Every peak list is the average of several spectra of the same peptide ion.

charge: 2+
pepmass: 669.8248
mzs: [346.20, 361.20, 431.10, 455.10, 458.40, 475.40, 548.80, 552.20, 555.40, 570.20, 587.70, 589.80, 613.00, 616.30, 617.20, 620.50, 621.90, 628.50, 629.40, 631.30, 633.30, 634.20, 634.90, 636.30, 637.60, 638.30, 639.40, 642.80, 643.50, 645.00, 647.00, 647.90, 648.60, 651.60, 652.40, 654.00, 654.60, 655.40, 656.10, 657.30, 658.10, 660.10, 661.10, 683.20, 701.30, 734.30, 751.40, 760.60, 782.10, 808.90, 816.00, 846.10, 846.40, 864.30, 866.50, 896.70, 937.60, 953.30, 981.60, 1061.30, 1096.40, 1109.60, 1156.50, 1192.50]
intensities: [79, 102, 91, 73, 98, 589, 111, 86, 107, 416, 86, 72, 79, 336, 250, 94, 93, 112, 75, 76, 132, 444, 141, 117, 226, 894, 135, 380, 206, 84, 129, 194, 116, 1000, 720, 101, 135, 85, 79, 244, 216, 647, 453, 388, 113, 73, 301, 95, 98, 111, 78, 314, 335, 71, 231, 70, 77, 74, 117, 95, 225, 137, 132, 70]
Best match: EIDDDLYNTLK
Confidence in the match: 99%
Modifications: none
Chemical formula: C58H91N13O23
Calculated monoisotopic mass: 1337.6351 Da
Bond coverage: 7 of 10
Protein: Condensin complex subunit 3 (cnd3, Q10429)
Residues: 113-123
Species: Schizosaccharomyces pombe
Order not shown by the fragments: E1-I2, T9-K11
Matched peaks: 361.20: y3 | 475.40: y4 | 638.30: y5 | 751.40: y6 | 866.50: y7 | 981.60: y8 | 1096.40: y9 | 548.80: y9++ | 701.30: b6 | 864.30: b7 | 734.30: y6-NH3 | 455.10: b4-H2O | 570.20: b5-H2O | 683.20: b6-H2O | 846.40: b7-H2O | 1061.30: b9-H2O | 639.40: y5 isotope

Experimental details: The sample was prepared from Schizosaccharomyces pombe. The method of fragmentation was CID. The fragment scans are low resolution (about ±0.5 m/z).